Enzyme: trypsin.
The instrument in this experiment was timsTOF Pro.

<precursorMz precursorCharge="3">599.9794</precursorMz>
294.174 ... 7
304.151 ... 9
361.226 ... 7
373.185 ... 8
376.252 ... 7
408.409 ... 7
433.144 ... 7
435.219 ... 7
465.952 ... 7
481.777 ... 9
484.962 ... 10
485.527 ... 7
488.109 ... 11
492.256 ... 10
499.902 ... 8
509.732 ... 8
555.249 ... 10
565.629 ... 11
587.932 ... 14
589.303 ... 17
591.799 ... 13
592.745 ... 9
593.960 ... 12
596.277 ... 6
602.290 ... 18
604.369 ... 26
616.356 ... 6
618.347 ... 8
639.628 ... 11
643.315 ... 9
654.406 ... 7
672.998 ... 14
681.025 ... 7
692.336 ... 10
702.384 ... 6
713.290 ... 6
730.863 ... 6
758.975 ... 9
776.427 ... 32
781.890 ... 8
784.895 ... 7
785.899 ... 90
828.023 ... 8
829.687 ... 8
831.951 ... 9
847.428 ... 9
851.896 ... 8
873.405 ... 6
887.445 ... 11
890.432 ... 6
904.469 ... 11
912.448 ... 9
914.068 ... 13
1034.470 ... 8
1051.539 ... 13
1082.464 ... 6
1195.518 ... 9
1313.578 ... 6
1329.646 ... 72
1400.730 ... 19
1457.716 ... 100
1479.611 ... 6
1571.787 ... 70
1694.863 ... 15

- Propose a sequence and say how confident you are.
  NILGAFMFQGDDITKK
Assignment confidence: near certain

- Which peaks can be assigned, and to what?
  294.174 = y(5)-NH3 2+, 376.252 = y(3), 591.799 = y(10) 2+, 604.369 = y(5), 616.356 = b(6), 692.336 = y(12)-NH3 2+, 776.427 = y(7), 785.899 = y(14) 2+, 887.445 = y(8)-NH3, 904.469 = y(8), 1051.539 = y(9), 1329.646 = y(11), 1457.716 = y(13)